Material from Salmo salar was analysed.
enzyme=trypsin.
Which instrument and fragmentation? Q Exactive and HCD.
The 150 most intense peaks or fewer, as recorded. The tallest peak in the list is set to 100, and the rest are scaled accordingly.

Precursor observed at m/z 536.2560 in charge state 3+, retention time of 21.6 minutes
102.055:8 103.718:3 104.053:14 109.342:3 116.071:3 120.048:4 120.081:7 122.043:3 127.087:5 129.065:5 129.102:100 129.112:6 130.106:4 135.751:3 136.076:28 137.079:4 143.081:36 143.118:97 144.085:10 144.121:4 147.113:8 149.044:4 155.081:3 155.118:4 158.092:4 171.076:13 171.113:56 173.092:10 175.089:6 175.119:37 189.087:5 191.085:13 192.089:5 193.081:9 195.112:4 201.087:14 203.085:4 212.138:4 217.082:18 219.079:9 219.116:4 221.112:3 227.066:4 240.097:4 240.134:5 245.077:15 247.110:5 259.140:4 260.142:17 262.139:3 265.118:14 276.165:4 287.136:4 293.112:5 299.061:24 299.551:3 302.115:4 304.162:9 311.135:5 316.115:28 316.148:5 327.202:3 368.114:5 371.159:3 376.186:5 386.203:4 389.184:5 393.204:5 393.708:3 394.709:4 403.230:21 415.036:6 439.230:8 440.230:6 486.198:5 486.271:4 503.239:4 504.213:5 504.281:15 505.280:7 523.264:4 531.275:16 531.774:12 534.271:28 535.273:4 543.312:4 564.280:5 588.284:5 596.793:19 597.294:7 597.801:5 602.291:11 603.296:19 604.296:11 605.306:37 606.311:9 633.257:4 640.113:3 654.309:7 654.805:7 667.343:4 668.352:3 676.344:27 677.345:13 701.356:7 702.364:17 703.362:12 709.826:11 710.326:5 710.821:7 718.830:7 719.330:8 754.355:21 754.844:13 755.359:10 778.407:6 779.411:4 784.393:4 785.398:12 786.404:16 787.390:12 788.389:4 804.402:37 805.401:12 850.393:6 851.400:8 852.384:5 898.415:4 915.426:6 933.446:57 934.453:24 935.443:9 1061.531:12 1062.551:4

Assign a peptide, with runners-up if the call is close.
VAEDMKEQAAMVER
Assignment confidence: 99%
Alternatives: n/a

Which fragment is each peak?
immonium E (102.055), immonium M (104.053), int(AA) (143.081), a2 (143.118), int(AA) isotope (144.085), a2 isotope (144.121), y1-NH3 (158.092), b2 (171.113), int(AE-CO) (173.092), int(AM-CO) (175.089), y1 (175.119), int(AE) (201.087), int(AM) (203.085), int(ED-CO) (217.082), int(ED-H2O) (227.066), int(ED) (245.077), int(MK) (260.142), y2-NH3 (287.136), y2 (304.162), int(AED) (316.115), y3-NH3 (386.203), int(MKE) (389.184), y3 (403.230), int(EDMK) (504.213), y9 2+ (531.275), y9 2+ isotope (531.774), y4 (534.271), y4 isotope (535.273), y5-NH3 (588.284), y10 2+ (596.793), y10 2+ isotope (597.294), y5 (605.306), y5 isotope (606.311), y11 2+ (654.309), y11 2+ isotope (654.805), y6 (676.344), y6 isotope (677.345), y12-H2O 2+ (709.826), y12-H2O 2+ isotope (710.326), y12 2+ (718.830), y12 2+ isotope (719.330), y13 2+ (754.355), y7 (804.402), y7 isotope (805.401), y8-H2O (915.426), y8 (933.446), y8 isotope (934.453), y9 (1061.531)

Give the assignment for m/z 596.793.
The peak at m/z 596.793 is assigned to y10 2+, which represents the last 10 residues (MKEQAAMVER), charge 2+.

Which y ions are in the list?
y1, y2, y3, y4, y5, y6, y7, y8, y9, y10, y11, y12 and y13.

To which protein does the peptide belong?
Myosin heavy chain, fast skeletal muscle-like (LOC106564198, A0ABM3CJC5), residues 1667 to 1680 (not unique: other genes encoding it, 13).